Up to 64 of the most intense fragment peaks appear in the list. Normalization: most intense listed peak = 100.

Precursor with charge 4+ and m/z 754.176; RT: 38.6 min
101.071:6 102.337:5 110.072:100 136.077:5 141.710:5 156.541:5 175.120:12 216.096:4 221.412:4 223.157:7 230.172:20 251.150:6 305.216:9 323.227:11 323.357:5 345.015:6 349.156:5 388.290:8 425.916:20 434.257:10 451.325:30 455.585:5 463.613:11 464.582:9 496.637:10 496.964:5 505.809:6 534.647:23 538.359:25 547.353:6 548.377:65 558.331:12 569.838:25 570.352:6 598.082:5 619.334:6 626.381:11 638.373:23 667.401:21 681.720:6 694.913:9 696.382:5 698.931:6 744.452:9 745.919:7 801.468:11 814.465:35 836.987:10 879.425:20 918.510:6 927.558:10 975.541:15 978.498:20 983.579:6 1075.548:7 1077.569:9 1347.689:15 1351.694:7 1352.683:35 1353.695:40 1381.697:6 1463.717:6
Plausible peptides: {"[TMTpro]-TANK[TMTpro]DHLVNAYNHLFESK[TMTpro]": "high, 99%"}
Modifications: a TMTpro tag on the N-terminus, a TMTpro tag on K4 and a TMTpro tag on K18 | Share of listed intensity explained: 52% | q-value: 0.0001 | From protein: Peptidyl-prolyl cis-trans isomerase FKBP3 (Fkbp3, Q62446) | Species: Mus musculus | Observed mass: 3012.675 Da | Residues the ladder does not order: T1-D5
Fragment matches:
101.071 6 ?
102.337 5 ?
110.072 100 imm H
136.077 5 imm Y
141.710 5 ?
156.541 5 ?
175.120 12 ?
216.096 4 ?
221.412 4 ?
223.157 7 internal HL-CO
230.172 20 ?
251.150 6 internal HL
305.216 9 cleaved tag
323.227 11 ?
323.357 5 ?
345.015 6 ?
349.156 5 ?
388.290 8 ?
425.916 20 b6 3+
434.257 10 ?
451.325 30 y1
455.585 5 ?
463.613 11 b7 3+
464.582 9 ?
496.637 10 b8 3+
496.964 5 ?
505.809 6 ?
534.647 23 b9 3+
538.359 25 y2
547.353 6 internal NK[TMTpro]
548.377 65 ?
558.331 12 b10 3+
569.838 25 b5 2+
570.352 6 ?
598.082 5 ?
619.334 6 ?
626.381 11 ?
638.373 23 b6 2+
667.401 21 y3
681.720 6 ?
694.913 9 b7 2+
696.382 5 b13 3+
698.931 6 ?
744.452 9 b8 2+
745.919 7 ?
801.468 11 b9 2+
814.465 35 y4
836.987 10 b10 2+
879.425 20 ?
918.510 6 b11 2+
927.558 10 y5
975.541 15 b12 2+
978.498 20 ?
983.579 6 ?
1075.548 7 ?
1077.569 9 ?
1347.689 15 ?
1351.694 7 ?
1352.683 35 ?
1353.695 40 ?
1381.697 6 ?
1463.717 6 ?

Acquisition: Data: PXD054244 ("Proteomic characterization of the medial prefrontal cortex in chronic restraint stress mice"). The sample originates from Mus musculus. Recorded for this sample: material: medial prefrontal cortex. The enzyme used for digestion was trypsin. Mass spectrometer used: Orbitrap Fusion Lumos.